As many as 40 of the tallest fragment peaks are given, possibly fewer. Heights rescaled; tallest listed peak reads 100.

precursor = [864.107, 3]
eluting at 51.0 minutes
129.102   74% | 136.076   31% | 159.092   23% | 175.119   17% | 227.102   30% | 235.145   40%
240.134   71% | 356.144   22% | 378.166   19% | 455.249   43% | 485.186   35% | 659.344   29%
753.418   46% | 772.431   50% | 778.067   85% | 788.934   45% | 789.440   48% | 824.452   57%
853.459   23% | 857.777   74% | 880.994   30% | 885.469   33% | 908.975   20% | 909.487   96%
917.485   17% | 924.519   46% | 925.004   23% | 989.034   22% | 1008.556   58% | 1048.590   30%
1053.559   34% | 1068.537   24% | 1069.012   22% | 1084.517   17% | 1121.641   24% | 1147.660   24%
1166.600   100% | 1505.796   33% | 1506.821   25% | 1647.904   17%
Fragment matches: 159.092 = Imm-W, 175.119 = y1, 227.102 = int(PE), 240.134 = b2-H2O, 356.144 = int(PEE), 455.249 = y7(2+), 485.186 = int(PEEE), 659.344 = y5, 753.418 = y12(2+), 772.431 = y6, 778.067 = y20(3+), 788.934 = y13(2+), 789.440 = y13(2+) iso1, 824.452 = y14(2+), 857.777 = precursor-H2O(3+), 880.994 = y15(2+), 909.487 = y7, 924.519 = y16(2+), 989.034 = y17(2+), 1008.556 = y8, 1053.559 = y18(2+), 1084.517 = b10, 1121.641 = y9, 1166.600 = y20(2+), 1647.904 = y14
Hits:
1. EKPEEESLAAPTWLVHLQQVER isolated at M+1 - fairly high, 90%
Mods: none; Backbone bonds with an ion: 14 of 21; Protein: Protein transport protein Sec16A (SEC16A, O15027); Location: 1864-1885; Protein's organism: Homo sapiens; Measured neutral mass: 2589.299 Da (M+1 peak)

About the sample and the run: Taxonomy: Homo sapiens. Proteins were proteolysed with trypsin. Fragmentation = HCD.